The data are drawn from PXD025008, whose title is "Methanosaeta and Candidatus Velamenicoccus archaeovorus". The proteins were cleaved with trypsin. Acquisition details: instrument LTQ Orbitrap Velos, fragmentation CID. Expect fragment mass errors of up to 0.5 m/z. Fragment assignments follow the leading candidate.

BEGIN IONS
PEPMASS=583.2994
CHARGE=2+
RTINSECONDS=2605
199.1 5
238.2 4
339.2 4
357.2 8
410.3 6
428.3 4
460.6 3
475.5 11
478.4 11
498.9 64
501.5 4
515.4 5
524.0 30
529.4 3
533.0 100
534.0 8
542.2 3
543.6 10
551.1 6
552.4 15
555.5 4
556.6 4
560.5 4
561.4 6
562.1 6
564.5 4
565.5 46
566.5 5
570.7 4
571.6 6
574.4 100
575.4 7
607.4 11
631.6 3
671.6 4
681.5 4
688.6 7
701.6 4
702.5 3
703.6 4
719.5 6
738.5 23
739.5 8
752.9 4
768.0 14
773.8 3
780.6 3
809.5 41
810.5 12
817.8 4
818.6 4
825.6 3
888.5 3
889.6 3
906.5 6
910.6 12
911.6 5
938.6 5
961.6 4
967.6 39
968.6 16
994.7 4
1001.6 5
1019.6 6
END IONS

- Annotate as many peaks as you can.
  238.2 -> b3-H2O | 339.2 -> b4-H2O | 357.2 -> b4 | 410.3 -> b5-H2O | 428.3 -> b5 | 475.5 -> y9-H2O++ | 478.4 -> y4 | 524.0 -> y10-H2O++ | 533.0 -> y10++ | 574.4 -> prec-H2O++ | 607.4 -> y5 | 738.5 -> y6 | 739.5 -> y6 iso1 | 809.5 -> y7 | 810.5 -> y7 iso1 | 888.5 -> b9-H2O | 906.5 -> b9 | 910.6 -> y8 | 911.6 -> y8 iso1 | 967.6 -> y9 | 968.6 -> y9 iso1 | 1001.6 -> b10-H2O | 1019.6 -> b10

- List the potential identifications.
  #1 TPGTAMEFALK, probability 99%

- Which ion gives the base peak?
  It is prec-H2O++ at m/z 574.4: the whole peptide after loss of water.